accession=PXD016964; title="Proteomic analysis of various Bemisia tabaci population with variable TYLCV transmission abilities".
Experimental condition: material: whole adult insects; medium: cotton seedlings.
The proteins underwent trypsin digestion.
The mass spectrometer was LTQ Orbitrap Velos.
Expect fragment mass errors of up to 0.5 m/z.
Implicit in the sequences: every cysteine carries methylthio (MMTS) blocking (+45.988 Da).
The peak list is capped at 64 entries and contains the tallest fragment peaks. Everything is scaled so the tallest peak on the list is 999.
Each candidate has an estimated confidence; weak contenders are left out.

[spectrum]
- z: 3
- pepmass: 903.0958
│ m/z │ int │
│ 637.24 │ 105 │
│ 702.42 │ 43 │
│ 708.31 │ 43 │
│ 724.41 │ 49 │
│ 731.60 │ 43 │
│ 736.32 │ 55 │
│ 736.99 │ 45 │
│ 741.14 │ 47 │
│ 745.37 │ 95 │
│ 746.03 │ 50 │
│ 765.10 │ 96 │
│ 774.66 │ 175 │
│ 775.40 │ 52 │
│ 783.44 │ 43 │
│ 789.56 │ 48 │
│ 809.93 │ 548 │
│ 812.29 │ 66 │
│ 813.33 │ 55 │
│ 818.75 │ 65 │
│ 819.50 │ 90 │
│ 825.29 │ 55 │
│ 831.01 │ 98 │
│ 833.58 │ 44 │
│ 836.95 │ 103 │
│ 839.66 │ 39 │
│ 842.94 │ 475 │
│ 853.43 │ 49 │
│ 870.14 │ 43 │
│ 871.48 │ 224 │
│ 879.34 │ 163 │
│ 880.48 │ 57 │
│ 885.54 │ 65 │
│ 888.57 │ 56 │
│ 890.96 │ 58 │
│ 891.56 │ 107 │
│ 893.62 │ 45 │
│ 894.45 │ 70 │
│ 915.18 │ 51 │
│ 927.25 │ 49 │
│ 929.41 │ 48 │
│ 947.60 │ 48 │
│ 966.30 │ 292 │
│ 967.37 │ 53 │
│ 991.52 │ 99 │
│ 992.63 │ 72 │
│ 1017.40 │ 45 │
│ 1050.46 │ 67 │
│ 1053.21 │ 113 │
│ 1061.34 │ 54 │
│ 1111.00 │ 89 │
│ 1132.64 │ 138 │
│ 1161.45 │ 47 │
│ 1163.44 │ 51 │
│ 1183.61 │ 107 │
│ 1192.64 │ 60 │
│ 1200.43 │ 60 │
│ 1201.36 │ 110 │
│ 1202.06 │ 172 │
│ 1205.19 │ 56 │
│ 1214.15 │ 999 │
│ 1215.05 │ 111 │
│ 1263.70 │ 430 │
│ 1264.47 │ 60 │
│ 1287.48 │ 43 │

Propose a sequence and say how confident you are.
YAAPAYSPAVGIASTSFSSPHSNYVY
Match probability: 99%

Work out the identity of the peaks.
637.24 b6, 724.41 b7, 745.37 b16-H2O++, 871.48 b18++, 879.34 y7, 880.48 y7 iso1, 966.30 y8, 967.37 y8 iso1, 991.52 b10, 1053.21 y9, 1132.64 b23++, 1161.45 b12, 1200.43 y10, 1202.06 y23++, 1214.15 b24++, 1263.70 b25++, 1287.48 y11

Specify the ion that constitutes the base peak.
The peak at m/z 1214.15 is b24++: the first 24 residues (YAAPAYSPAVGIASTSFSSPHSNY), charge 2+.